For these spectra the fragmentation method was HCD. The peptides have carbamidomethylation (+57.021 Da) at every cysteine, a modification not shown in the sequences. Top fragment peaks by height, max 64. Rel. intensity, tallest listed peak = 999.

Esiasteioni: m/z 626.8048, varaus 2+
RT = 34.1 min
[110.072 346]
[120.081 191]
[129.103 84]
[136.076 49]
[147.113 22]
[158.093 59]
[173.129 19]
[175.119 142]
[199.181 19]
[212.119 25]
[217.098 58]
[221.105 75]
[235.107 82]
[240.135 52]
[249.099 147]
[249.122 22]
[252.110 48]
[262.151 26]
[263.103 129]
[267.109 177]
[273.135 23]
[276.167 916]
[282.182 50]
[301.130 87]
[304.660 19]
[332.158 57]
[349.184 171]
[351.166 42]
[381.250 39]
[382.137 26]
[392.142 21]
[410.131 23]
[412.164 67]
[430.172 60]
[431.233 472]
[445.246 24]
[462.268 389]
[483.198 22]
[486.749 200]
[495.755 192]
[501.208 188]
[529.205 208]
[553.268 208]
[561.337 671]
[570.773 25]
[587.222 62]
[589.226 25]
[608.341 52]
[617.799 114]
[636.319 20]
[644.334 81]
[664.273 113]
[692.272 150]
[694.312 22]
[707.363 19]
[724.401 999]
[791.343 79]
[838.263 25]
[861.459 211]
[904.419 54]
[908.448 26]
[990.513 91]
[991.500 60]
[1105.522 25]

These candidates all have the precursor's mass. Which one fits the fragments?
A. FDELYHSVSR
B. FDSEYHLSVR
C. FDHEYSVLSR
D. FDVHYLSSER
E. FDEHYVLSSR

Candidate E. Matching b and y ions: 10 for A, 6 for B, 11 for C, 6 for D and 17 for E.

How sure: secure
Fragment annotation:
m/z 110.072: H immonium
m/z 120.081: F immonium
m/z 136.076: Y immonium
m/z 158.093: y1-NH3
m/z 175.119: y1
m/z 235.107: a2
m/z 249.099: internal EH-H2O
m/z 262.151: y2
m/z 263.103: b2
m/z 267.109: internal EH
m/z 273.135: internal HY-CO
m/z 301.130: internal HY
m/z 332.158: y3-NH3
m/z 349.184: y3
m/z 382.137: internal DEH
m/z 392.142: b3
m/z 412.164: internal EHY-H2O
m/z 430.172: internal EHY
m/z 431.233: y7(2+)
m/z 445.246: y4-NH3
m/z 462.268: y4
m/z 486.749: y8-H2O(2+)
m/z 495.755: y8(2+)
m/z 501.208: a4
m/z 529.205: b4
m/z 553.268: y9(2+)
m/z 561.337: y5
m/z 617.799: precursor-H2O(2+)
m/z 664.273: a5
m/z 692.272: b5
m/z 724.401: y6
m/z 791.343: b6
m/z 861.459: y7
m/z 904.419: b7
m/z 1105.522: y9